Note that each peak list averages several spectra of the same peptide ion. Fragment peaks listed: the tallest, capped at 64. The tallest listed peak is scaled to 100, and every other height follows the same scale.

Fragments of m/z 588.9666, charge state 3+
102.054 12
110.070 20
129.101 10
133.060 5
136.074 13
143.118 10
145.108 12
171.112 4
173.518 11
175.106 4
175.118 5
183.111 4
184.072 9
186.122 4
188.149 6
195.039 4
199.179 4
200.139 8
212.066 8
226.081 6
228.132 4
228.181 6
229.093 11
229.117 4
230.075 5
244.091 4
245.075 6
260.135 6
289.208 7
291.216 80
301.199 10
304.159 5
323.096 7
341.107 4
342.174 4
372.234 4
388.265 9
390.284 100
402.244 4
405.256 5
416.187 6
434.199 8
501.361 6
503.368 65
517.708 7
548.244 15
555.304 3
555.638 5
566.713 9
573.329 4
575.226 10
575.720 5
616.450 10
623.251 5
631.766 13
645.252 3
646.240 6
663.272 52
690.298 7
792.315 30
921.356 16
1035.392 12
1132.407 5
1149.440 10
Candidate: (itraq4)-DSSNDEENNLIVK(itraq4)
Confidence: near certain, 99%
Modifications: an iTRAQ 4-plex tag on the N-terminus and an iTRAQ 4-plex tag on K13; Formula: C67[13C]6H121N19[15N]2O29; Explained intensity: 65%; Bonds covered: 11 of 12; Residues whose order the peaks leave open: none
Annotated peaks: {"102.05": "immonium E", "145.11": "intact tag", "200.14": "int(NL-CO)", "226.08": "int(EN-H2O)", "228.13": "int(NL)", "229.09": "int(NN)", "230.08": "int(ND)", "244.09": "int(EN)", "245.08": "int(DE)", "260.14": "b1", "291.22": "y1", "342.17": "int(NNL)", "390.28": "y2", "416.19": "b3-H2O", "434.20": "b3", "503.37": "y3", "548.24": "b4", "616.45": "y4", "646.24": "b5-NH3", "663.27": "b5", "792.32": "b6", "921.36": "b7", "1035.39": "b8", "1132.41": "b9-NH3", "1149.44": "b9"}

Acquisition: The sample under study is from Plasmodium falciparum. Fragmentation technique: HCD.